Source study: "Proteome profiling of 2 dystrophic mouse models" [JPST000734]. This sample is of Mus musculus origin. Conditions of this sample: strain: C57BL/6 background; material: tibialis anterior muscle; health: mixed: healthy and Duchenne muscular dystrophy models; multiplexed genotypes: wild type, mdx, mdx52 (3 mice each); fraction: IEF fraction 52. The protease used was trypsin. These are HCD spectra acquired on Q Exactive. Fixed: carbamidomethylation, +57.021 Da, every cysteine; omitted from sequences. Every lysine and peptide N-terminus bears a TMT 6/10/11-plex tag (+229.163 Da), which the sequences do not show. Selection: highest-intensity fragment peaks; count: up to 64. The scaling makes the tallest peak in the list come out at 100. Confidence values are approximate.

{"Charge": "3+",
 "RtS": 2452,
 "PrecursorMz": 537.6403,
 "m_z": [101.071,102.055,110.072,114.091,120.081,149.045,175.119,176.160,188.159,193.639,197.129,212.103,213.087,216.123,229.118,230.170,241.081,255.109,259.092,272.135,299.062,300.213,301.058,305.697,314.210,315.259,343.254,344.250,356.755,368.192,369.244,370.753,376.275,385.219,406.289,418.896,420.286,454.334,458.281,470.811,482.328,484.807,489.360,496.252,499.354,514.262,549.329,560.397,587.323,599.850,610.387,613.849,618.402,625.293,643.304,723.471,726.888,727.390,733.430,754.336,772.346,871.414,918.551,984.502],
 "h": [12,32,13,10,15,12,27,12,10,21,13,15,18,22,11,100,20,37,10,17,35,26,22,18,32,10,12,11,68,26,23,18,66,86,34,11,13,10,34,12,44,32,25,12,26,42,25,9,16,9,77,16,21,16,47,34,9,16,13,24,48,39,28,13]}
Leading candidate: RIQLVEEELD[Dehydrated]R
Confidence: fairly high
Mods: dehydration on D10
Chemical formula: C67[13C]4H120N19[15N]O22
Theoretical neutral mass: 1609.8991 Da
Intensity explained: 60%
Cleavages seen: 10 of 10
Order taken from the database: none
Explained peaks: 101.071 is Imm-Q, 102.055 is Imm-E, 175.119 is y1, 193.639 is b1(2+), 229.118 is int VE, 230.170 is whole tag, 241.081 is int EE-H2O, 255.109 is y2-NH3, 259.092 is int EE, 272.135 is y2, 305.697 is b3-NH3(2+), 314.210 is b3(2+), 368.192 is y3-NH3, 370.753 is b4(2+), 385.219 is y3, 420.286 is b5(2+), 482.328 is b2-NH3, 484.807 is b6(2+), 496.252 is y4-H2O, 499.354 is b2, 514.262 is y4, 549.329 is b7(2+), 610.387 is b3-NH3, 613.849 is b8(2+), 625.293 is y5-H2O, 643.304 is y5, 723.471 is b4-NH3, 754.336 is y6-H2O, 772.346 is y6, 871.414 is y7, 984.502 is y8